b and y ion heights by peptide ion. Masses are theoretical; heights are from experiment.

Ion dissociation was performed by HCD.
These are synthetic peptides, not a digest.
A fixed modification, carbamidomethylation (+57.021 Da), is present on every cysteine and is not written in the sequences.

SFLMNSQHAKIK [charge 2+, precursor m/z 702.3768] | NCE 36
147.113 330 y1
235.108 999 b2
260.197 559 y2
348.192 380 b3
388.292 80 y3
459.329 160 y4
528.785 100 y9(2+)
585.327 30 y10(2+)
596.388 200 y5
811.478 110 y7
925.521 270 y8
1056.562 210 y9
1169.646 100 y10

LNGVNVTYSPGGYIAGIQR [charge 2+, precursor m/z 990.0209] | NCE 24
175.119 30 y1
228.134 20 b2
285.156 80 b3
303.178 80 y2
384.224 70 b4
473.283 100 y4
498.267 70 b5
544.320 110 y5
597.336 140 b6
657.404 60 y6
698.383 80 b7
798.412 30 y15(2+)
820.468 30 y7
861.446 100 b8
876.457 40 y17(2+)
877.489 30 y8
933.479 20 y18(2+)
934.510 60 y9
948.479 110 b9
1031.563 999 y10
1118.595 789 y11
1159.574 10 b12
1281.659 549 y12
1382.706 889 y13
1435.722 30 b14
1481.775 160 y14
1506.759 20 b15
1595.818 330 y15
1676.864 20 b17
1751.907 20 y17

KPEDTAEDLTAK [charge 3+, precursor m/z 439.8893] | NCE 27
147.113 200 y1
218.150 330 y2
226.155 150 b2
286.140 60 b5(2+)
319.198 470 y3
355.198 60 b3
374.198 30 y7(2+)
432.282 260 y4
470.225 230 b4
547.309 679 y5
571.272 999 b5
642.309 619 b6
676.351 829 y6
747.388 80 y7
771.352 60 b7
886.379 160 b8

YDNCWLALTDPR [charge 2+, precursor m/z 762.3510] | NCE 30
175.119 40 y1
272.172 999 y2
279.098 90 b2
387.199 70 y3
393.140 110 b3
488.246 180 y4
553.171 100 b4
601.330 290 y5
672.367 659 y6
739.250 40 b5
785.452 529 y7
852.334 30 b6
923.372 20 b7
971.531 320 y8
1131.562 110 y9
1245.604 40 y10
1360.631 30 y11

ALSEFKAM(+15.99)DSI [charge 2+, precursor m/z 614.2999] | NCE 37
132.102 340 y1
185.128 999 b2
219.134 260 y2
272.160 200 b3
334.161 30 y3
401.203 50 b4
481.196 50 y4
548.271 30 b5
552.233 80 y5
676.366 30 b6
680.328 260 y6
747.404 90 b7
827.397 300 y7
956.439 60 y8
1009.466 40 b9
1043.471 240 y9

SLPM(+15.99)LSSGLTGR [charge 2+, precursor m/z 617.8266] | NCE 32
175.119 40 y1
201.123 40 b2
333.188 20 y3
445.212 20 b4
469.242 20 y9(2+)
503.294 40 y5
517.769 999 y10(2+)
590.326 70 y6
677.358 200 y7
790.442 260 y8
937.477 70 y9
1034.530 90 y10

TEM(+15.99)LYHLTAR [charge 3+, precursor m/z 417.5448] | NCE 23
175.119 10 y1
231.098 190 b2
246.156 20 y2
299.177 80 y5(2+)
347.204 100 y3
378.133 20 b3
380.709 110 y6(2+)
437.251 160 y7(2+)
460.288 140 y4
491.217 10 b4
510.768 999 y8(2+)
575.290 320 y9(2+)
597.347 90 y5
760.410 60 y6
873.494 20 y7

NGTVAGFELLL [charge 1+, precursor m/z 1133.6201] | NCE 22
443.225 80 b5
647.315 100 b7
691.403 50 y6
762.440 140 y7
776.357 310 b8
889.441 699 b9
1002.525 999 b10

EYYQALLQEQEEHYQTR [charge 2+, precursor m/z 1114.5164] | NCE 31
175.119 120 y1
276.167 190 y2
293.113 420 b2
404.225 270 y3
456.177 140 b3
567.289 360 y4
584.235 150 b4
655.272 450 b5
704.347 539 y5
730.842 100 y11(2+)
768.356 240 b6
787.384 110 y12(2+)
822.902 130 y13(2+)
833.390 330 y6
881.440 90 b7
886.932 90 y14(2+)
962.433 270 y7
968.463 150 y15(2+)
1009.499 40 b8
1049.995 30 y16(2+)
1090.491 440 y8
1138.542 30 b9
1219.534 719 y9
1347.592 989 y10
1460.676 999 y11
1573.760 509 y12
1644.798 350 y13
1661.744 20 b13
1772.856 50 y14
1824.807 20 b14
1935.920 30 y15

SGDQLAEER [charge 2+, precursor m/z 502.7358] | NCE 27
145.061 120 b2
175.119 60 y1
260.088 210 b3
304.162 180 y2
373.196 40 y6(2+)
388.146 190 b4
430.709 30 y7(2+)
433.204 250 y3
501.230 110 b5
504.241 999 y4
572.267 30 b6
617.325 609 y5
745.384 170 y6
860.411 100 y7
917.432 30 y8

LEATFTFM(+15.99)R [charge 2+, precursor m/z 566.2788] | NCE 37
175.119 189 y1
243.134 999 b2
314.171 108 b3
322.154 40 y2
469.223 149 y3
570.270 310 y4
717.339 189 y5
818.387 135 y6
889.424 203 y7
1018.466 54 y8

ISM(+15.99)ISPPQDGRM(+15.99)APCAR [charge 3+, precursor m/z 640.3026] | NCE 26
201.123 40 b2
348.159 210 b3
461.243 50 b4
467.721 60 y8(2+)
525.234 20 y9(2+)
548.275 60 b5
574.277 40 y5
637.790 70 y11(2+)
686.316 959 y12(2+)
721.312 20 y6
729.832 999 y13(2+)
786.375 569 y14(2+)
859.892 160 y15(2+)
903.408 110 y16(2+)

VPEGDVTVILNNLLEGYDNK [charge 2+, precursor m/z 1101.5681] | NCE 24
197.128 166 b2
261.156 583 y2
326.171 250 b3
376.183 500 y3
498.219 833 b5
539.246 83 y4
596.267 999 y5
597.288 833 b6
698.336 666 b7
725.310 666 y6
797.404 916 b8
838.394 416 y7
910.488 666 b9
951.478 166 y8
1023.572 333 b10
1052.034 749 y19(2+)
1065.521 250 y9
1137.615 83 b11
1179.564 749 y10
1292.648 833 y11
1364.742 83 b13
1405.732 916 y12
1477.826 166 b14
1504.801 250 y13
1605.848 416 y14
1606.869 500 b15
1704.917 83 y15

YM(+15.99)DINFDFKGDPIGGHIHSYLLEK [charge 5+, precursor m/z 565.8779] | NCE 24
147.113 50 y1
276.155 20 y2
311.106 60 b2
376.713 10 y6(2+)
389.239 20 y3
418.559 50 y11(3+)
426.133 40 b3
445.243 10 y7(2+)
488.605 90 y13(3+)
502.324 30 y4
539.217 40 b4
570.314 30 y9(2+)
588.653 30 y16(3+)
598.825 40 y10(2+)
627.336 999 y11(2+)
637.676 40 y17(3+)
653.260 60 b5
665.387 20 y5
676.018 70 y18(3+)
681.787 370 b11(2+)
683.878 40 y12(2+)
725.041 80 y19(3+)
730.314 120 b12(2+)
732.404 60 y13(2+)
752.419 20 y6
763.055 80 y20(3+)
800.328 10 b6
818.428 20 y15(2+)
889.478 40 y7
915.355 30 b7
1002.562 10 y8